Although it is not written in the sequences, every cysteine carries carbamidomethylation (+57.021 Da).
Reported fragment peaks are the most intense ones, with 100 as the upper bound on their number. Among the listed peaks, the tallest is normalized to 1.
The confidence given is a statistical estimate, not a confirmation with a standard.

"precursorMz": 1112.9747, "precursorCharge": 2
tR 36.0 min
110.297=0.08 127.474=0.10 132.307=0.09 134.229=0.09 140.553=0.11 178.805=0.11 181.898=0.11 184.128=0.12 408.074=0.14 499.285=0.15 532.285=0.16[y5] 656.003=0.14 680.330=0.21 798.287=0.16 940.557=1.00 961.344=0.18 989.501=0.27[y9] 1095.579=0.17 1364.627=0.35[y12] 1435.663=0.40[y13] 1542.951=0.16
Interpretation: FCM[+15.9949]STFACNTSQEINGVSR (60%); alternatively something else (40%)
Measured neutral mass: 2223.935 Da

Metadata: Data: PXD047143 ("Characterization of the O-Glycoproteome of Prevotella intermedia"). The sample material stems from Prevotella intermedia ATCC 25611 = DSM 20706. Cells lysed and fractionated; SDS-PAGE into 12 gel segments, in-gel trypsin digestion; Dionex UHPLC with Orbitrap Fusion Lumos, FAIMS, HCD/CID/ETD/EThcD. Sample details: strain: ATCC 25611. Digestion: trypsin. The mass spectrometer used for acquisition was Orbitrap Fusion Lumos.